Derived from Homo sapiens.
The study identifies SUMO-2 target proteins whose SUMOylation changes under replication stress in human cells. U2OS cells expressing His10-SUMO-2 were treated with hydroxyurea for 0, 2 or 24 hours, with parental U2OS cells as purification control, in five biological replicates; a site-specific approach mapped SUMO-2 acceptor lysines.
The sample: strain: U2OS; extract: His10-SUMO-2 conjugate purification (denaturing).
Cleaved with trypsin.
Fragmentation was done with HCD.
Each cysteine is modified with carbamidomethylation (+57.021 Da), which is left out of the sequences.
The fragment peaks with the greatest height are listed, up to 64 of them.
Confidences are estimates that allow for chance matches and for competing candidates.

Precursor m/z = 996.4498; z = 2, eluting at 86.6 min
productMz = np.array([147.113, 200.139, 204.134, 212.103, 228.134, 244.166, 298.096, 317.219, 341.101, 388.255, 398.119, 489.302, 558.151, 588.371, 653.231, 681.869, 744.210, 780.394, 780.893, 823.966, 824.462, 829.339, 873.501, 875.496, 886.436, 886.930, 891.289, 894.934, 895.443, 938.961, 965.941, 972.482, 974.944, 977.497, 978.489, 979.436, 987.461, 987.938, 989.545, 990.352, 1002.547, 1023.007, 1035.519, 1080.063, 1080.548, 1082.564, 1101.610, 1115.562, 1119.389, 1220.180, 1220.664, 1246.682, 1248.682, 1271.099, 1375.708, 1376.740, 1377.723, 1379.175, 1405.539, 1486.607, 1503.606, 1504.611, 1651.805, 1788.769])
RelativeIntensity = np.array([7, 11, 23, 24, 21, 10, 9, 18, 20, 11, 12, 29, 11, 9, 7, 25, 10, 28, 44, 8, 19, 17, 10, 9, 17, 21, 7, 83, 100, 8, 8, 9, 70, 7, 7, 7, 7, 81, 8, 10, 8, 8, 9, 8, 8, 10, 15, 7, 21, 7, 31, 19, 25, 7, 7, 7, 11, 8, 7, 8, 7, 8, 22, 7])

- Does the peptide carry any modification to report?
  Yes, list carbamylation on the N-terminus.

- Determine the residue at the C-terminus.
  It is lysine (K).

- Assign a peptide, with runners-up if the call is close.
  1) (carb)-CHGCGEFVEGEVVTALGK [99%]

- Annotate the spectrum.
  y1+ = 147.113; y2+ = 204.134; y3+ = 317.219; b2+ = 341.101; y4+ = 388.255; b3+ = 398.119; y5+ = 489.302; b4+ = 558.151; y6+ = 588.371; b11++ = 653.231; b6+ = 744.210; b15-H2O++ = 829.339; y9+ = 873.501; b7+ = 891.289; y17++ = 894.934; y17++ M+1 = 895.443; prec-NH3++ = 987.938; b8+ = 990.352; y10+ = 1002.547; y11+ = 1101.610; b9+ = 1119.389; y12+ = 1248.682; y13+ = 1377.723; b13+ = 1503.606; b13+ M+1 = 1504.611; y16+ = 1651.805; b16+ = 1788.769

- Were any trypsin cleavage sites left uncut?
  No, none.

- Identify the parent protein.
  Actin-binding LIM protein 1 (ABLIM1, O14639), residues 158 to 175.

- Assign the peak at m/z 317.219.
  At m/z 317.219 the ion is y3+, which denotes the last 3 residues (LGK), charge 1+.